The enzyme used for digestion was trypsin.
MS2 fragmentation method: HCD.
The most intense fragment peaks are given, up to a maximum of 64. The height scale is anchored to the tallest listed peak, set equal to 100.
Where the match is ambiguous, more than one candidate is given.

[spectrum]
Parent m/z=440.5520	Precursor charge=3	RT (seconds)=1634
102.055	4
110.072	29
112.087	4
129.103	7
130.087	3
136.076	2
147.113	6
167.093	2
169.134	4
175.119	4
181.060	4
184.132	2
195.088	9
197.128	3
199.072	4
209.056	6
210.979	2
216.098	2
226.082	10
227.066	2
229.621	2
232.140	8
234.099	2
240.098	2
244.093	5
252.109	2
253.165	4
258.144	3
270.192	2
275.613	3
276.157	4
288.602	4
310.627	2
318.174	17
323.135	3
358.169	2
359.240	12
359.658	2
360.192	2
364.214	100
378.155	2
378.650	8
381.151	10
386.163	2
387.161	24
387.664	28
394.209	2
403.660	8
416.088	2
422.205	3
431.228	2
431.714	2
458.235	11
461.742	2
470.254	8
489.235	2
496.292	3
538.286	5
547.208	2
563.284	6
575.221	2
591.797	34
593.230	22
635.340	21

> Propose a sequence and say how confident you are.
HGGEPDLRPEGR
Confidence: 0.99
Runners-up: none

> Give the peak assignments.
102.055 -> imm E, 110.072 -> imm H, 112.087 -> imm R-NH3, 167.093 -> a2, 175.119 -> y1, 195.088 -> b2, 226.082 -> int(GGE-H2O), 229.621 -> y4²⁺, 232.140 -> y2, 234.099 -> b3-H2O, 244.093 -> int(GGE), 252.109 -> b3, 270.192 -> int(LR), 364.214 -> y6²⁺, 381.151 -> b4, 431.714 -> b8²⁺, 458.235 -> y4, 461.742 -> y8-NH3²⁺, 470.254 -> y8²⁺, 563.284 -> y10²⁺, 575.221 -> b6-H2O, 591.797 -> y11²⁺, 593.230 -> b6

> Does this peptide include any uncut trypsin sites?
None were missed.